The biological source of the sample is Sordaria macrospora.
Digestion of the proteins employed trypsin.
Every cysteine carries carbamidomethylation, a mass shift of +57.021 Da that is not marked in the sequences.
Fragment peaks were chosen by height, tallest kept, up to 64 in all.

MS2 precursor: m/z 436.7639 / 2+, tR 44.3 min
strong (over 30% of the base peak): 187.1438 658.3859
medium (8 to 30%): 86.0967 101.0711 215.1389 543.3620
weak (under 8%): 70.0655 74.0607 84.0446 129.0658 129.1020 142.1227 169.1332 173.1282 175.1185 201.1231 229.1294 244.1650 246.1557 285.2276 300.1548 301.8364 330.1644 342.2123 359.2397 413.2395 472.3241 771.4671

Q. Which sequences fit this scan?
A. TLDALLAR, probability 99%

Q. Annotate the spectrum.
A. 175.1185 y1+; 246.1557 y2+; 359.2397 y3+; 472.3241 y4+; 543.3620 y5+; 658.3859 y6+; 771.4671 y7+; 215.1389 b2+; 330.1644 b3+; 229.1294 y2-NH3+; 342.2123 y3-NH3+; 74.0607 a1+; 187.1438 a2+; 300.1548 internal-LDA; 413.2395 internal-LDAL; 86.0967 immonium L/I

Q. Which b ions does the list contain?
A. b2 and b3.

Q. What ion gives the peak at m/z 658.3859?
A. The annotation at m/z 658.3859 is y6+, which stands for the last 6 residues (DALLAR), charge 1+.

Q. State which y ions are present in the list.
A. y1, y2, y3, y4, y5, y6 and y7.

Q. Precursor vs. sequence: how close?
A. +0.6 ppm, based on a calculated m/z of 436.7636.